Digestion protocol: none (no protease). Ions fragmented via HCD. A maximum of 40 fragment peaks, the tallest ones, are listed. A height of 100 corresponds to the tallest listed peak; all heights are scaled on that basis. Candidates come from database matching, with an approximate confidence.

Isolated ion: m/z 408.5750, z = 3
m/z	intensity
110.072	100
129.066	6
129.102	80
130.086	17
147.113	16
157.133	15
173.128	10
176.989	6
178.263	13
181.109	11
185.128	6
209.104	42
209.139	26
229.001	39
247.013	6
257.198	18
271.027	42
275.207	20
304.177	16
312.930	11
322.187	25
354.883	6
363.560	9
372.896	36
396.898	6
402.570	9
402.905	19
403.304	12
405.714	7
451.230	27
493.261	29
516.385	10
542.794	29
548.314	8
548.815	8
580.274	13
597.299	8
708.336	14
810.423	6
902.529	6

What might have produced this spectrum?
HAIEEQIKKK (very strong)

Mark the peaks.
110.072 → immonium H
129.102 → y1-H2O
130.086 → y1-NH3
147.113 → y1
157.133 → internal AI-CO
181.109 → a2
185.128 → internal AI
209.104 → b2
257.198 → y2-H2O
275.207 → y2
304.177 → b3-H2O
322.187 → b3
402.570 → precursor-H2O 3+
402.905 → precursor-NH3 3+
403.304 → y3
451.230 → b4
516.385 → y4
580.274 → b5
708.336 → b6
902.529 → y7

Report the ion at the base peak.
That's immonium H at m/z 110.072, in other words the immonium ion of histidine.

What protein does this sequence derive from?
Probable ATP-dependent RNA helicase DDX49 (DDX49, Q9Y6V7), residues 361 to 370.

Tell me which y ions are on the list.
y1, y2, y3, y4 and y7.

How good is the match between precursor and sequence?
The computed m/z is 408.5751; the error is therefore -0.2 ppm.